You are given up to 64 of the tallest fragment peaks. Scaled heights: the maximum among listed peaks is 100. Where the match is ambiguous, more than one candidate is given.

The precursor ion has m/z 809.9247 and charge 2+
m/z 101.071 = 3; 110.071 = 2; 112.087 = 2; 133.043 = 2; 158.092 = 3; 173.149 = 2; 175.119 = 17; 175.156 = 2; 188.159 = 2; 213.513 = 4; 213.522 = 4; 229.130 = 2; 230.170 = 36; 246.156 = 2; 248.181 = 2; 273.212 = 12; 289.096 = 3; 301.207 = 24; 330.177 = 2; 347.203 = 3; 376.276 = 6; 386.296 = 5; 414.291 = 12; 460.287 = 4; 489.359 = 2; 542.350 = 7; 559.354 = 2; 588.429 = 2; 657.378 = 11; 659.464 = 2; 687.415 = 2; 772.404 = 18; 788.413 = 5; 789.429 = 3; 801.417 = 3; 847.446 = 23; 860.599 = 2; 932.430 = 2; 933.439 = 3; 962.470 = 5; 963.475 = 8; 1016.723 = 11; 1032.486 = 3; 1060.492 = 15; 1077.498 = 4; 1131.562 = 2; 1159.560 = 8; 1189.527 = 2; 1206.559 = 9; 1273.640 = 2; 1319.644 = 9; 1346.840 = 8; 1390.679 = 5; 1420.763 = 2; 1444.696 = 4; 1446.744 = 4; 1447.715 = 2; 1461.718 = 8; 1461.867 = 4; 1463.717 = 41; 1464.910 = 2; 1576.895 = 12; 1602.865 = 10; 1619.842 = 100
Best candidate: [TMT6plex]-AIQDDC[Carbamidomethyl]QVITAR
Probability correct: 0.99
Modified residues: a TMT 6/10/11-plex tag on the N-terminus and carbamidomethylation on C6
Molecular formula: C64[13C]4H116N19[15N]O23S
Precursor error: +0.1 ppm
Explained intensity: 44%
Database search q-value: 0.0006
Protein: Vacuolar protein sorting-associated protein 51 homolog (VPS51, Q9UID3)
Taxon: Homo sapiens
Neutral mass: 1617.835 Da
Order not shown by the fragments: none
Interpreted peaks: 101.071 -> imm. Q | 112.087 -> imm. R-NH3 | 133.043 -> imm. C(cam) | 158.092 -> y1-NH3 | 175.119 -> y1 | 229.130 -> y2-NH3 | 230.170 -> intact tag | 246.156 -> y2 | 273.212 -> a1 | 301.207 -> b1 | 330.177 -> y3-NH3 | 347.203 -> y3 | 386.296 -> a2 | 414.291 -> b2 | 460.287 -> y4 | 542.350 -> b3 | 559.354 -> y5 | 657.378 -> b4 | 687.415 -> y6 | 772.404 -> b5 | 801.417 -> parent-NH3 2+ | 847.446 -> y7 | 932.430 -> b6 | 962.470 -> y8 | 1060.492 -> b7 | 1077.498 -> y9 | 1131.562 -> a8 | 1159.560 -> b8

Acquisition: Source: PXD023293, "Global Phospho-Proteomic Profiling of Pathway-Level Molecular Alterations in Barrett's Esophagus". Organism of origin: Homo sapiens. Sample details: material: esophageal biopsy; multiplexed: Barrett's esophagus, paired adjacent normal and non-Barrett's control biopsies. Peptides were generated by digestion with trypsin. The instrument was Q Exactive HF-X. Multiply charged fragments may be listed at their singly charged m/z, since the data were charge-deconvoluted.